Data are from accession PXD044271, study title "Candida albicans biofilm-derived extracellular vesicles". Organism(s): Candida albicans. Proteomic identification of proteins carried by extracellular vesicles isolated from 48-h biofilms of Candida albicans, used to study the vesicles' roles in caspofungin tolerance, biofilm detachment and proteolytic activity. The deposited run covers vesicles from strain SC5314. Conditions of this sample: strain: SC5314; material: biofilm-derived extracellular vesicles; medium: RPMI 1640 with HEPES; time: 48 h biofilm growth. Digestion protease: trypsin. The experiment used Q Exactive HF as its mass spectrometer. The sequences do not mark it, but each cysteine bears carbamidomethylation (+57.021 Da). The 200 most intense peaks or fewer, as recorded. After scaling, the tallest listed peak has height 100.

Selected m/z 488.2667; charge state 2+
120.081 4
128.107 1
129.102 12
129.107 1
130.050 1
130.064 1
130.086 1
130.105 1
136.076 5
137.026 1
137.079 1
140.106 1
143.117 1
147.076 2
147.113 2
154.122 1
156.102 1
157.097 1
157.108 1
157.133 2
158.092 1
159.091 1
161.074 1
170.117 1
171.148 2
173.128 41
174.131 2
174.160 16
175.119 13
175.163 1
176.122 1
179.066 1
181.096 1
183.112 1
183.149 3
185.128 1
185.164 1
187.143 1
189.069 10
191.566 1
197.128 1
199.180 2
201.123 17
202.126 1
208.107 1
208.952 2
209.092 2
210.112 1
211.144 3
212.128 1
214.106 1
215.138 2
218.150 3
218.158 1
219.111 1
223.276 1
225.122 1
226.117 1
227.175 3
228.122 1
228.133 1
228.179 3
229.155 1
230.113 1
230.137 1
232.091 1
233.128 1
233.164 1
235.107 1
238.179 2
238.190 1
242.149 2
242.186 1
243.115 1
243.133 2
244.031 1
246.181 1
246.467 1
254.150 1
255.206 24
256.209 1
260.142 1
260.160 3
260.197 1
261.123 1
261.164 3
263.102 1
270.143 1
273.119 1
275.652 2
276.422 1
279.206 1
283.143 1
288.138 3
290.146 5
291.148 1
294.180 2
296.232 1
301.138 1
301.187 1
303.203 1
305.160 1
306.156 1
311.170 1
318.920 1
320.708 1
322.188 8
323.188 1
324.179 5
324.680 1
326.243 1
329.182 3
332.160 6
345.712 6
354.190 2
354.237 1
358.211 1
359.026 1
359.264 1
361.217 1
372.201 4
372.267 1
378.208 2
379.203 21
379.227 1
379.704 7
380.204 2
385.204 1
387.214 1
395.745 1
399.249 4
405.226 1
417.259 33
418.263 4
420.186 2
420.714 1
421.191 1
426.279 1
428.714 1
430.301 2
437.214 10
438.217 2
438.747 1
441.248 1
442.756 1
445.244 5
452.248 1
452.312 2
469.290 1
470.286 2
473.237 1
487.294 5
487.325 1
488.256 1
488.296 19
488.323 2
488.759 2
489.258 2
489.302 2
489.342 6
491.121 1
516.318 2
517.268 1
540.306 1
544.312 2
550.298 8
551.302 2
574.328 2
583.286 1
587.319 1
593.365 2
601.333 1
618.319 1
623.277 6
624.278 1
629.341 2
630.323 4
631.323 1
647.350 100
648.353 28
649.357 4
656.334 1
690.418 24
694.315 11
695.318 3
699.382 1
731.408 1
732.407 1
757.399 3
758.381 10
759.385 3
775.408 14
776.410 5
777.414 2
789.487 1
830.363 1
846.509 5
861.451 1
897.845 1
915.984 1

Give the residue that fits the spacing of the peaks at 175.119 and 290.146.
A gap of 115.027 fits aspartate (D), residue mass 115.027.

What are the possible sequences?
SLQPLFDR (secure)

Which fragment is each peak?
imm(F) = 120.081; y1-H2O = 157.108; y1-NH3 = 158.092; a2 = 173.128; a2 13C = 174.131; y1 = 175.119; y1 13C = 176.122; b2-H2O = 183.112; PL-CO internal = 183.149; b2 = 201.123; b2 13C = 202.126; PL internal = 211.144; QP internal = 226.117; FD-CO internal = 235.107; LQ internal = 242.149; FD internal = 263.102; y2-NH3 = 273.119; y4++ = 275.652; y2 = 290.146; y2 13C = 291.148; a3 = 301.187; b3-H2O = 311.170; y5++ = 324.179; y5++ 13C = 324.680; b3 = 329.182; PLF internal = 358.211; y6-H2O++ = 379.203; y6-H2O++ 13C = 379.704; y6-H2O++ 13C2 = 380.204; y3-NH3 = 420.186; y3-NH3 13C = 421.191; y3 = 437.214; y3 13C = 438.217; PLFD internal = 473.237; y4 = 550.298; y4 13C = 551.302; y5-H2O = 629.341; y5-NH3 = 630.323; y5-NH3 13C = 631.323; y5 = 647.350; y5 13C = 648.353; y5 13C2 = 649.357; y6-H2O = 757.399; y6-NH3 = 758.381; y6-NH3 13C = 759.385; y6 = 775.408; y6 13C = 776.410; y6 13C2 = 777.414

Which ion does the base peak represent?
m/z: 647.350 | Ion: y5 | Description: the last 5 residues (PLFDR), charge 1+